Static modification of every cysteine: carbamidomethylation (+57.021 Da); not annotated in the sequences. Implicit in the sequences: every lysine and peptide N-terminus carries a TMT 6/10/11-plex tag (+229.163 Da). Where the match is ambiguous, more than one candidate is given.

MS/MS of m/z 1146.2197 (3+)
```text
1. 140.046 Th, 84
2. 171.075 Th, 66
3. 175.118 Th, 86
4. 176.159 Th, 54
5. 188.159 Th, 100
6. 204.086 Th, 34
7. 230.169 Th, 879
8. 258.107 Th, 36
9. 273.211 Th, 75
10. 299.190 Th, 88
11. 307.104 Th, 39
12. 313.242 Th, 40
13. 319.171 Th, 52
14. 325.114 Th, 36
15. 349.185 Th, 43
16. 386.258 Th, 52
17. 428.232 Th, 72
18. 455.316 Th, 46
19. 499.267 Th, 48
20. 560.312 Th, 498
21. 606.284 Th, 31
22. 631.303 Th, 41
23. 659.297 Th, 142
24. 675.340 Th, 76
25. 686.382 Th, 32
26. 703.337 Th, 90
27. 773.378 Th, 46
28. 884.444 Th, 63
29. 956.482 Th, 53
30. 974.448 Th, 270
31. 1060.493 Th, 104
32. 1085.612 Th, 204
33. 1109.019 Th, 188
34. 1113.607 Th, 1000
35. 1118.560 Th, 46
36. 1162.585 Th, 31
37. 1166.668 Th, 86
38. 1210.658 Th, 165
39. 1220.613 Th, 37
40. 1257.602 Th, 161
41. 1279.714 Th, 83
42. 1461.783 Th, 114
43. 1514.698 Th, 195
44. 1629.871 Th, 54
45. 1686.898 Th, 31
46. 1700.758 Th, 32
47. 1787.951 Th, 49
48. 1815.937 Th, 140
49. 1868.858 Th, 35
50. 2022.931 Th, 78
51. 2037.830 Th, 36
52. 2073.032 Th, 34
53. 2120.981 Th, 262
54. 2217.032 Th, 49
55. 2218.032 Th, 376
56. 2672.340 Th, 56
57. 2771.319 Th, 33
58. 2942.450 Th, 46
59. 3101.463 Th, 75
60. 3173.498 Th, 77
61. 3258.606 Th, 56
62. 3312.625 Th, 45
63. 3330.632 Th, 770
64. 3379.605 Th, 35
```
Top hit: CEACP[Oxidation]KPPPGPAGEP[Oxidation]GSP[Oxidation]GLP[Oxidation]GEDGAIGSR (30%)
Precursor neutral mass: 3435.637 Da
Labelled peaks:
175.118: y(1)+
230.169: cleaved tag
258.107: internal AGE
319.171: y(3)+
349.185: internal PPPG
560.312: y(6)+
675.340: y(7)+
974.448: y(10)+
1060.493: y(23)++
1109.019: y(24)++
1220.613: b(6)+
1257.602: y(13)+
1514.698: y(16)+
1700.758: y(18)+
1868.858: y(20)+
2022.931: y(22)+
2217.032: y(24)+
3101.463: b(27)-NH3+

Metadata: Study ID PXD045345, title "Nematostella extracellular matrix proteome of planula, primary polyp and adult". Taxonomy: Nematostella vectensis. Sample details: material: decellularized mesoglea (extracellular matrix). Cleaved with trypsin. The mass spectrometer was Q Exactive.